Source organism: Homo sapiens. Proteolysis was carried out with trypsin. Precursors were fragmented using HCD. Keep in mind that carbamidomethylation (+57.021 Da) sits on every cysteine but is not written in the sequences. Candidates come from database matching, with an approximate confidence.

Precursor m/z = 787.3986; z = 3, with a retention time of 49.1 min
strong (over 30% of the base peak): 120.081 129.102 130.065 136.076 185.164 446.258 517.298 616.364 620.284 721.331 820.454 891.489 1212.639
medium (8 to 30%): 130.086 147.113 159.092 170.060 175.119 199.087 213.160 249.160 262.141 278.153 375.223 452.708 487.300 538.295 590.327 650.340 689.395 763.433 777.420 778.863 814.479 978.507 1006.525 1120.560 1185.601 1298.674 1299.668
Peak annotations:
mz,ion
147.113,y1 +K
262.141,y2 +D
375.223,y3 +L
446.258,y4 +A
517.298,y5 +A
616.364,y6 +V
763.433,y7 +F
891.489,y9 +AG
1006.525,y10 +D
1120.560,y11 +N
590.327,b5
689.395,b6 +V
978.507,b9 +MSA
129.102,y1-H2O
130.086,y1-NH3
185.164,internal LV-CO
213.160,internal LV
120.081,imm F
136.076,imm Y
Proposed peptides:
- KYNALVMSAFNNDAGFVAALDK at M+1 - very likely
Modifications: none | Elemental formula: C106H163N27O32S | Cleavages seen: 13 of 21 | Measured neutral mass: 2359.174 Da (M+1 peak)